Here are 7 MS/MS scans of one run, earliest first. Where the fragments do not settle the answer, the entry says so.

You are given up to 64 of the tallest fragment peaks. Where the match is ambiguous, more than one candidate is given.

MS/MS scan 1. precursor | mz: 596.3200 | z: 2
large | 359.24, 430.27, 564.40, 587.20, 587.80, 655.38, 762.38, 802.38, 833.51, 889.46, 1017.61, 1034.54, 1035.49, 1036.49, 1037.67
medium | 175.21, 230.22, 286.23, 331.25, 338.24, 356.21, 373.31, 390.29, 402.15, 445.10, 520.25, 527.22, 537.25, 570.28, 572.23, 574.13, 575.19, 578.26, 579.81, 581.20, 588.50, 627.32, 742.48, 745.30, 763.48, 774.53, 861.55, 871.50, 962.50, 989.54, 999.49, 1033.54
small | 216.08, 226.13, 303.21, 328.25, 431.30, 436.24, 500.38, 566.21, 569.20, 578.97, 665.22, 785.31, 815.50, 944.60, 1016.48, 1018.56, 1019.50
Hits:
1) (tmt)-EAPQFSQR | 0.99
Modifications: a TMT 6/10/11-plex tag on the N-terminus
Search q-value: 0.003
Protein match: Adaptin ear-binding coat-associated protein 1 (PAPYR_9915, A0ABQ8U8V8)
Protein's organism: Paratrimastix pyriformis
Peak labels: 175.21 [y1], 286.23 [y2-NH3], 303.21 [y2], 331.25 [a1], 359.24 [b1], 390.29 [y3], 402.15 [a2], 430.27 [b2], 431.30 [b2 isotope], 520.25 [y4-NH3], 527.22 [b3], 537.25 [y4], 587.20 [p-H2O²⁺], 655.38 [b4], 745.30 [y6-NH3], 762.38 [y6], 763.48 [y6 isotope], 802.38 [b5], 815.50 [y7-H2O], 833.51 [y7], 861.55 [a6], 871.50 [b6-H2O], 889.46 [b6], 989.54 [a7], 999.49 [b7-H2O], 1017.61 [b7], 1018.56 [b7 isotope]

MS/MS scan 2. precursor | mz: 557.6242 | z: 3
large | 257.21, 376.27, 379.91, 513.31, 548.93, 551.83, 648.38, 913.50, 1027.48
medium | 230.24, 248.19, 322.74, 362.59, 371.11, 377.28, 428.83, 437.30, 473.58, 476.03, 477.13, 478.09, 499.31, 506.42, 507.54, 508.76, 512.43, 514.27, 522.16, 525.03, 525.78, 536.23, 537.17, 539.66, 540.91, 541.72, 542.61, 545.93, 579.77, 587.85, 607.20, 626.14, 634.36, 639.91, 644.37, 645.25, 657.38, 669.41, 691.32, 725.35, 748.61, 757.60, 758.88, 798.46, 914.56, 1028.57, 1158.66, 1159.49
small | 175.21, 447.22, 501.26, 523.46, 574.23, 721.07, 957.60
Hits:
1) (tmt)-YLYEN(deam)NMHK(tmt) | 0.95
Modifications: a TMT 6/10/11-plex tag on the N-terminus, deamidation on N5 and a TMT 6/10/11-plex tag on K9
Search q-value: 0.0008
Protein match: Clathrin heavy chain (PAPYR_10260, A0ABQ8U846)
Protein's organism: Paratrimastix pyriformis
Peak labels: 257.21 [y2²⁺], 322.74 [y3²⁺], 376.27 [y1], 377.28 [y1 isotope], 379.91 [y4²⁺], 437.30 [y5²⁺], 506.42 [b2], 513.31 [y2], 551.83 [p-H2O³⁺], 579.77 [b7²⁺], 644.37 [y3], 648.38 [b8²⁺], 669.41 [b3], 798.46 [b4], 913.50 [b5], 914.56 [b5 isotope], 1027.48 [b6], 1028.57 [b6 isotope], 1158.66 [b7], 1159.49 [b7 isotope]

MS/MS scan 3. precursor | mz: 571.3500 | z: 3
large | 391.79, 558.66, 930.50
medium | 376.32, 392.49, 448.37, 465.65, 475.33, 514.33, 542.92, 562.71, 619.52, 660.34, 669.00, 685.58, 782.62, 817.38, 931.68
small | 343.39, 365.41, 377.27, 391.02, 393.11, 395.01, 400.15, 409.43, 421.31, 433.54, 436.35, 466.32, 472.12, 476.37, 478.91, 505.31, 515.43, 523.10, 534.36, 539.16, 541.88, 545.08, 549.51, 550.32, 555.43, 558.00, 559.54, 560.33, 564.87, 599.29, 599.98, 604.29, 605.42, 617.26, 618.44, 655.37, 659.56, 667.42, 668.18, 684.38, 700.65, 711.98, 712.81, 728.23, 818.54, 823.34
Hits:
1) (tmt)-TNN(deam)GTVLPPLVK(tmt) | 0.80
2) (tmt)-TN(deam)NGTVLPPLVK(tmt) | 0.15
The peaks do not settle the modification site.
Protein match: Chaperonin 10 (PAPYR_1229, A0ABQ8USF9)
Protein's organism: Paratrimastix pyriformis
Peak labels, taking the likeliest candidate: 376.32 [y1], 377.27 [y1 isotope], 391.79 [y5²⁺], 448.37 [y6²⁺], 465.65 [b7²⁺], 475.33 [y2], 476.37 [y2 isotope], 505.31 [b8-H2O²⁺], 514.33 [b8²⁺], 560.33 [b3], 562.71 [b9²⁺], 599.29 [b4-H2O], 619.52 [b10²⁺], 669.00 [b11²⁺], 685.58 [y4], 782.62 [y5], 817.38 [b6], 818.54 [b6 isotope], 930.50 [b7], 931.68 [b7 isotope]

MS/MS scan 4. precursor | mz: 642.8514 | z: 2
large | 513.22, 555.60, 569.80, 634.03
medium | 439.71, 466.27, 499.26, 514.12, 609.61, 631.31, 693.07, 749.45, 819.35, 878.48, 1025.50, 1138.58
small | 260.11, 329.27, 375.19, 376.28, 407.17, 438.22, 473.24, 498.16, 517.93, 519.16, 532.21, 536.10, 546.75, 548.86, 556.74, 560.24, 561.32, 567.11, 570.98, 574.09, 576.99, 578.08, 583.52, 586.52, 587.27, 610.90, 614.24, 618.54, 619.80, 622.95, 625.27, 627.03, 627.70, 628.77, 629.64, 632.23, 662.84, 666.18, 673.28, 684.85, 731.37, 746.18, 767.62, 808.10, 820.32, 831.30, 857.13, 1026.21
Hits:
1) (tmt)-VHPWEFLQ | 0.99
Modifications: a TMT 6/10/11-plex tag on the N-terminus
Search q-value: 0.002
Protein match: Alpha-galactosidase (PAPYR_53, A0ABQ8V192)
Protein's organism: Paratrimastix pyriformis
Peak labels: 260.11 [y2], 329.27 [b1], 407.17 [y3], 438.22 [a2], 439.71 [b5²⁺], 466.27 [b2], 513.22 [b6²⁺], 569.80 [b7²⁺], 634.03 [p-H2O²⁺], 731.37 [b4-H2O], 749.45 [b4], 819.35 [y6], 820.32 [y6 isotope], 878.48 [b5], 1025.50 [b6], 1138.58 [b7]

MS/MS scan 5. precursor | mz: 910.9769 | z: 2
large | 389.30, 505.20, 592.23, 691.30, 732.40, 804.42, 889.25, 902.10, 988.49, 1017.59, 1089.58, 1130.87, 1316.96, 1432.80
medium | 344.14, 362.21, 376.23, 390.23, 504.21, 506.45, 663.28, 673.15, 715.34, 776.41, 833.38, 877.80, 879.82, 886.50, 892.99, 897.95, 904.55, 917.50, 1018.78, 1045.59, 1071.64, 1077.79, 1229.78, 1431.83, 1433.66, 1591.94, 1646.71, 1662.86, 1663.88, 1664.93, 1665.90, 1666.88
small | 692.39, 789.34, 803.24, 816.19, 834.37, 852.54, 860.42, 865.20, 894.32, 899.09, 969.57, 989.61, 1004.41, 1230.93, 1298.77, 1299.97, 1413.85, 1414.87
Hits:
1) (tmt)-C(cam)DSVIIATPMDLTR | 0.99
Modifications: a TMT 6/10/11-plex tag on the N-terminus and carbamidomethylation on C1
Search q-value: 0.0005
Protein match: Cobalamin synthesis protein P47K (PAPYR_6463, A0ABQ8UME8)
Protein's organism: Paratrimastix pyriformis
Peak labels: 362.21 [a1], 389.30 [y3], 504.21 [y4], 505.20 [b2], 592.23 [b3], 663.28 [a4], 673.15 [b4-H2O], 691.30 [b4], 692.39 [b4 isotope], 715.34 [y6-NH3], 732.40 [y6], 776.41 [a5], 804.42 [b5], 833.38 [y7], 834.37 [y7 isotope], 886.50 [y8-H2O], 902.10 [p-H2O²⁺], 904.55 [y8], 917.50 [b6], 988.49 [b7], 989.61 [b7 isotope], 1017.59 [y9], 1018.78 [y9 isotope], 1071.64 [b8-H2O], 1089.58 [b8], 1130.87 [y10], 1229.78 [y11], 1230.93 [y11 isotope], 1298.77 [y12-H2O], 1316.96 [y12], 1413.85 [y13-H2O], 1414.87 [y13-H2O isotope], 1431.83 [y13], 1432.80 [b11], 1433.66 [b11 isotope], 1646.71 [b13]

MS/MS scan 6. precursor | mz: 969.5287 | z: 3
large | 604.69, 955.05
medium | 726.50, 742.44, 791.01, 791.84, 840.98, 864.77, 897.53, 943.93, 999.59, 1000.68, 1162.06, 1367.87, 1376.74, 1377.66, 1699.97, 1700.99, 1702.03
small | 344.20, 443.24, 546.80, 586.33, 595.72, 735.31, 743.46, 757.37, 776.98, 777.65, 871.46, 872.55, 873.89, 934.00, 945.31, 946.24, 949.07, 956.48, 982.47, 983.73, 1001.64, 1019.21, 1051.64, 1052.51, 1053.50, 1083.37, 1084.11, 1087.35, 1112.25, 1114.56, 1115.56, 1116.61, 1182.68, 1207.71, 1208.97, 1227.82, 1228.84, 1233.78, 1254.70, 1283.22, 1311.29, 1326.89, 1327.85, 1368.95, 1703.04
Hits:
1) (tmt)-NVYEK(tmt)DPFQ(deam)VLDQEGVGQLIR | 0.90
2) (tmt)-NVYEK(tmt)DPFQVLDQ(deam)EGVGQLIR | 0.05
The peaks do not settle the modification site.
Modifications: a TMT 6/10/11-plex tag on the N-terminus, a TMT 6/10/11-plex tag on K5 and deamidation on Q9
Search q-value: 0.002
Protein match: Pyruvate, phosphate dikinase (PPDK, A0SNX6)
Protein's organism: Paratrimastix pyriformis
Peak labels, taking the likeliest candidate: 344.20 [b1], 443.24 [b2], 586.33 [y5], 604.69 [b6²⁺], 726.50 [b8²⁺], 735.31 [b4], 742.44 [y7], 791.01 [b9²⁺], 871.46 [y8], 999.59 [y9], 1000.68 [y9 isotope], 1083.37 [b14²⁺], 1114.56 [y10], 1115.56 [y10 isotope], 1207.71 [b6], 1227.82 [y11], 1228.84 [y11 isotope], 1326.89 [y12], 1699.97 [y15]

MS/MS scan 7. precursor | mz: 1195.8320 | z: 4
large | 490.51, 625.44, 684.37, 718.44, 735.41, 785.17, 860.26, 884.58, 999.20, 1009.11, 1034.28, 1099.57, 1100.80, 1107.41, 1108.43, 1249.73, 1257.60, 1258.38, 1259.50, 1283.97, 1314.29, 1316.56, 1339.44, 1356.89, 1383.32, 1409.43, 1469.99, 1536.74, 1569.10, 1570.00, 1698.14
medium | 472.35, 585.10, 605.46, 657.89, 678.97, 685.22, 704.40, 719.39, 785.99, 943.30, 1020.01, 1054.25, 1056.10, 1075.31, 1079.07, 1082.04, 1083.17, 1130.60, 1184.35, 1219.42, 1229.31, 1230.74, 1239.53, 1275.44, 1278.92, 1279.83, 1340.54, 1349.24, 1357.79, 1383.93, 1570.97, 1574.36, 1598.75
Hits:
1) (tmt)-NQLVSLSEQQLVDC(cam)ATSYGNEGC(cam)NGGLM(ox)TEGIQYVIDNK(tmt) selected as M+1 | 0.85
Modifications: a TMT 6/10/11-plex tag on the N-terminus, carbamidomethylation on C14, carbamidomethylation on C23, oxidation on M28 and a TMT 6/10/11-plex tag on K39
Protein match: Cysteine proteinase 3 (PAPYR_4422, A0ABQ8UKC4)
Protein's organism: Paratrimastix pyriformis
Peak labels: 472.35 [b2], 490.51 [y2], 605.46 [y3], 678.97 [b10²⁺], 684.37 [b4], 685.22 [b4 isotope], 704.40 [y10²⁺], 718.44 [y4], 719.39 [y4 isotope], 884.58 [b6], 999.20 [y16²⁺], 1079.07 [y17²⁺], 1100.80 [b8], 1108.43 [y7], 1219.42 [b20²⁺], 1229.31 [y20²⁺], 1257.60 [y21²⁺], 1278.92 [y9], 1279.83 [y9 isotope], 1283.97 [b21²⁺], 1339.44 [y22²⁺], 1356.89 [b10], 1357.79 [b10 isotope], 1469.99 [b11], 1569.10 [b12]

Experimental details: Sample from Paratrimastix pyriformis. The sample: material: cells; tmt channels: differential centrifugation subcellular fractions (LOPIT). The protease here was trypsin. Fragment spectra were generated by CID and measured on Orbitrap Fusion. MS2 resolution: low (0.5 m/z tolerance).